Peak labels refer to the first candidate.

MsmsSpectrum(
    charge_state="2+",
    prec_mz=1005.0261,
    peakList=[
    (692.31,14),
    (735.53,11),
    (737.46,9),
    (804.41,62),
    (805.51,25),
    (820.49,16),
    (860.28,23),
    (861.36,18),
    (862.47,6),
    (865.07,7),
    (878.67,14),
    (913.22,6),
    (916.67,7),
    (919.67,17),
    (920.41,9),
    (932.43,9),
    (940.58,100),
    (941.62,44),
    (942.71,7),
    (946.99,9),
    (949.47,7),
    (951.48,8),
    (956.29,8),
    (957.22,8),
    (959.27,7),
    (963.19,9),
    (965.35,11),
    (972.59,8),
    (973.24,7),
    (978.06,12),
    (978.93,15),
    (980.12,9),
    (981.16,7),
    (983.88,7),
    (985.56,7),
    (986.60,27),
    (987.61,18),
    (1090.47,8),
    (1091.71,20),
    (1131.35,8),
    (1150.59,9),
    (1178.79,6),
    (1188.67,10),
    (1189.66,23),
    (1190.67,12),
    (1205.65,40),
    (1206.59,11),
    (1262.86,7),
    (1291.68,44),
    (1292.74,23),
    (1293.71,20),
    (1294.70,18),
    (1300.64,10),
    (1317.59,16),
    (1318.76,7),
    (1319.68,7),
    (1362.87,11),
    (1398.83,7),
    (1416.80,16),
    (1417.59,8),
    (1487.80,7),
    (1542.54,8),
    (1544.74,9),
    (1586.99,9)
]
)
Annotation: b7 (692.31) | y8 (804.41) | y8 isotope (805.51) | b8 (820.49) | b9-17 or b17^2 (860.28) | y9 (919.67) | b11 (1090.47) | b12-17 (1188.67) | y12 (1189.66) | y12 isotope (1190.67) | b12 (1205.65) | b12 isotope (1206.59) | y13-17 (1300.64) | y13 (1317.59) | y13 isotope (1318.76) | y14-18 (1398.83) | y14 (1416.80) | y15 (1487.80) | y16 (1586.99)
Interpretation: LGHDVAVQGNVDPGVLFGSK
Probability: 90%
Formula: C89H141N25O28; Monoisotopic mass: 2008.0378 Da; Precursor mass error: -0.1 ppm; Explained intensity: 34%; Bonds covered: 7 of 19; Source protein: Uroporphyrinogen decarboxylase (KP509_16G044600, A0A8T2T431); Residues: 349-368; Neutral mass: 2008.038 Da

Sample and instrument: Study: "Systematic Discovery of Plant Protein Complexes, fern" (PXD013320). The sample was prepared from Ceratopteris richardii. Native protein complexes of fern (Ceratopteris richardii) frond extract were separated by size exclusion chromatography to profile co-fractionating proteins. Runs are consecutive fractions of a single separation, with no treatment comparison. Sample details: run type: fraction series; material: frond extract; extract: native extract, size exclusion chromatography. The peptides result from digestion with trypsin. MS/MS acquired on Orbitrap Fusion. Fragment tolerance: 0.5 m/z.